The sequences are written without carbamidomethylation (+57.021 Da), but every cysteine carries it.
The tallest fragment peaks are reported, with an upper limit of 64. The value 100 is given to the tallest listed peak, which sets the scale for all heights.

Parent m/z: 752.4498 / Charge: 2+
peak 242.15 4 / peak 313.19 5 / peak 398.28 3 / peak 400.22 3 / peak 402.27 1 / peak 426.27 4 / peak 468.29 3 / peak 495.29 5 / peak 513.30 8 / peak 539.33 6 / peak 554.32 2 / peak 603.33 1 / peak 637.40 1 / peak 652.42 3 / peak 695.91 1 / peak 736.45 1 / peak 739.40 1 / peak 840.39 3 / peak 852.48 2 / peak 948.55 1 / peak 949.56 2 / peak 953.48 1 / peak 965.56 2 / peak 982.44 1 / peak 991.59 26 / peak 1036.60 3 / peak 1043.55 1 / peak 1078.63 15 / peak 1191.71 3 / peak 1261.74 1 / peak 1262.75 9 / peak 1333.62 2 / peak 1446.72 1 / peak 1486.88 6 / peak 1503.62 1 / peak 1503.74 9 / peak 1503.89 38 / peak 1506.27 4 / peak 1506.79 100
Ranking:
- LQALSPELLAPVPR	secure
Modified residues: none
Elemental formula: C69H118N18O19
Calculated mass: 1502.8821 Da
Mass error: +2.0 ppm
Backbone bonds with an ion: 9 of 13
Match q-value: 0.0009
Neutral mass: 1502.885 Da
Annotated peaks:
242.15: b2
313.19: b3
398.28: a4
400.22: int(QALS)
426.27: b4
468.29: y4
495.29: b5-H2O
513.30: b5
539.33: y5
652.42: y6
695.91: y13++
739.40: b7
852.48: b8
965.56: b9
991.59: y9
1036.60: b10
1078.63: y10
1191.71: y11
1262.75: y12
1503.89: p

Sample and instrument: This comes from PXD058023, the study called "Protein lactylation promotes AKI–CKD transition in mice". organism=Mus musculus. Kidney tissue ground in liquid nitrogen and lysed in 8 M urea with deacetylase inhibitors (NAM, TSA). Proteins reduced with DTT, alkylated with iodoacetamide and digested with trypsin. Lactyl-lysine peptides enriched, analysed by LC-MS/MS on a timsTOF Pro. Experimental condition: material: kidney. Proteolytic enzyme: trypsin. The experiment used timsTOF Pro as its mass spectrometer. Fragment peaks have been charge-reduced to 1+ wherever their charge could be determined.